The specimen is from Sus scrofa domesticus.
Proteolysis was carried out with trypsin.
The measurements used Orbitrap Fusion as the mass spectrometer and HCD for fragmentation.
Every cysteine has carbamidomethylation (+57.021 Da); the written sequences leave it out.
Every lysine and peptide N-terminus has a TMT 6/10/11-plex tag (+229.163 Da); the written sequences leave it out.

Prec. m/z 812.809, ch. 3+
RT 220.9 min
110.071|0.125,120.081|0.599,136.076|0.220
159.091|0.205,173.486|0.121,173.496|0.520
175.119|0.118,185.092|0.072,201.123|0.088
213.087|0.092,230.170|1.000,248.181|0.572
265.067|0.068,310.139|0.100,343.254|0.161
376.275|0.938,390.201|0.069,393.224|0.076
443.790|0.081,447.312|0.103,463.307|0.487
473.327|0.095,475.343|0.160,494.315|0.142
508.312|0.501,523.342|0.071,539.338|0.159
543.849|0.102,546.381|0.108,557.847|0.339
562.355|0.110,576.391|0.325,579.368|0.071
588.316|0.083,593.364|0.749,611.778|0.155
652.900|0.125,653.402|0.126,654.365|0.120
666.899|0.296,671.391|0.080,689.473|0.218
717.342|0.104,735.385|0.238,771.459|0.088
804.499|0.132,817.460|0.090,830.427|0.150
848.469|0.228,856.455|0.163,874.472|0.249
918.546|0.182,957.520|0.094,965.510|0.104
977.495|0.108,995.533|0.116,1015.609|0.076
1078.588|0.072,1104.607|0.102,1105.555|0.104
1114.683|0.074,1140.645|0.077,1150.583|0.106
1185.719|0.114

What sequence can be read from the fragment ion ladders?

In neutral form, the 3+ precursor at m/z 812.809 has a mass of 2435.405 Da.

For the y series, read from the C-terminus and start from water plus a proton (19.018):
y1 376.275: +357.257 = K(+229.16)
y2 463.307: +87.032 = S
y3 576.391: +113.084 = L/I
y4 689.473: +113.082 = L/I
y5 804.499: +115.026 = D
y6 918.546: +114.047 = N
Difference between MH+ and the last y ion: 1517.87 = a gap, left open

Series: b; read from: N-terminus; start: a proton (1.007):
b1 343.254: +342.247 = L/I with the terminal +229.16
b(n) 1015.609: +672.355 = a gap, left open
b(n) 1114.683: +99.074 = V
b(n) 1185.719: +71.036 = A

From b 1185.719, y 918.546 and the neutral mass: 333.15 = a gap that may be F + W (this step gives no order)

That gives L[672.355 Da]VA[333.15 Da]NDLLSK; these steps do not settle the rest. L = Leu or Ile.

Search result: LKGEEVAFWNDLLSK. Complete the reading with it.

K(+229.16)GEE accounts for the 672.355 gap (calc. 672.365).
FW accounts for the 333.15 gap (calc. 333.148).
Total: 2435.403 Da calculated, 2435.405 Da from the precursor.

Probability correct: 99%
Fragment matches:
120.081	F immonium
159.091	W immonium
201.123	internal LS
230.170	whole tag
343.254	b1
376.275	y1
443.790	b4^2
463.307	y2
508.312	b5^2
557.847	b6^2
576.391	y3
593.364	b7^2
666.899	b8^2
689.473	y4
804.499	y5
874.472	b11^2
918.546	y6
1015.609	b5
1114.683	b6
1185.719	b7